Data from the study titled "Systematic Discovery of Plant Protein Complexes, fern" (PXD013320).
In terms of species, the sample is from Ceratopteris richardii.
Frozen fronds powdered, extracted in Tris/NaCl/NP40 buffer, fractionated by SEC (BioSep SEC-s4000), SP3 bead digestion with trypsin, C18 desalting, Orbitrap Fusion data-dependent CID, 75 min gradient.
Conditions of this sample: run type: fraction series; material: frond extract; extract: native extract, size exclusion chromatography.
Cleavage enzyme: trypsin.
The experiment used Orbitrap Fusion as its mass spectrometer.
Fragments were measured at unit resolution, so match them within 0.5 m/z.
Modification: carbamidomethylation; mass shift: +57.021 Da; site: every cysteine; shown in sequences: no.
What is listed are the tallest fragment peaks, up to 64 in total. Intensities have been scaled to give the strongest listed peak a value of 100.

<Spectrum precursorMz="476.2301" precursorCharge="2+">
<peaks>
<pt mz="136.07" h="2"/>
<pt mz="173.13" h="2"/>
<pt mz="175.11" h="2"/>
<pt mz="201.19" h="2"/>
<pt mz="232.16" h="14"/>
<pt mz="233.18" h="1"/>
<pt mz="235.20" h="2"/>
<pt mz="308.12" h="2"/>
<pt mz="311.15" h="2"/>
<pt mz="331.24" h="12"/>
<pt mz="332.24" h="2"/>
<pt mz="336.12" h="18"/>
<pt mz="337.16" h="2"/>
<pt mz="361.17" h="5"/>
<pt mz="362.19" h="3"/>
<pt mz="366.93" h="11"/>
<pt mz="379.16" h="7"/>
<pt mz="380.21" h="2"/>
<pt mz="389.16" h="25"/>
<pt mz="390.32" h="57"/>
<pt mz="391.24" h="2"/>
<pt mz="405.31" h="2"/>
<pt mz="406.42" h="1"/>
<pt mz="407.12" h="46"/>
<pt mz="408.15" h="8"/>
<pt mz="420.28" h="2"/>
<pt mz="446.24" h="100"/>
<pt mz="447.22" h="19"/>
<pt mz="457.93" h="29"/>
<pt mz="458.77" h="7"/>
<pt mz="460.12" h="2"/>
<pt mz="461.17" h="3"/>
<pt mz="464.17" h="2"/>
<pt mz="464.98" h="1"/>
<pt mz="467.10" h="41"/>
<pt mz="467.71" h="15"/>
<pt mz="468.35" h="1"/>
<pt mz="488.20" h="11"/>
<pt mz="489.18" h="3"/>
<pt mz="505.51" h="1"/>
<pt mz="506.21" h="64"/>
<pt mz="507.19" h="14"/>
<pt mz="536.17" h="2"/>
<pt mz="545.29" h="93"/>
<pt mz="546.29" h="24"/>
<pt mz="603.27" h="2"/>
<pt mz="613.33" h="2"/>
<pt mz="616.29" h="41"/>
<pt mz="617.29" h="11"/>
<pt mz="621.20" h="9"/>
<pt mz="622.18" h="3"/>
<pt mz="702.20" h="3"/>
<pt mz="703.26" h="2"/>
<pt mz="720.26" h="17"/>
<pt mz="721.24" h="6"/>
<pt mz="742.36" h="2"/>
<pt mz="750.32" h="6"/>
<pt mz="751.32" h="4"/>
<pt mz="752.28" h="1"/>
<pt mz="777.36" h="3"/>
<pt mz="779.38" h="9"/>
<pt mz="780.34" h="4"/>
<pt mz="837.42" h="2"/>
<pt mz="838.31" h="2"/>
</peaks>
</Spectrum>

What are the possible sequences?
GDYAVDVGR
Confidence in the match: secure, 99%

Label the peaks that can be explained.
446.24 [y4], 545.29 [y5], 506.21 [b5], 390.32 [y7 2+], 407.12 [b4], 616.29 [y6], 467.10 [prec-H2O 2+], 389.16 [b4-H2O], 546.29 [y5 isotope], 447.22 [y4 isotope], 336.12 [b3], 720.26 [b7], 507.19 [b5 isotope], 232.16 [y2], 331.24 [y3], 617.29 [y6 isotope], 488.20 [b5-H2O], 621.20 [b6], 779.38 [y7], 408.15 [b4 isotope], 379.16 [a4], 721.24 [b7 isotope], 780.34 [y7 isotope], 702.20 [b7-H2O], 622.18 [b6 isotope], 777.36 [b8], 173.13 [b2], 703.26 [b7-H2O isotope]

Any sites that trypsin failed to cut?
No site was missed.

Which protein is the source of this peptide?
Nucleoside diphosphate kinase (KP509_09G039900, A0A8T2U1Y9), residues 103 to 111.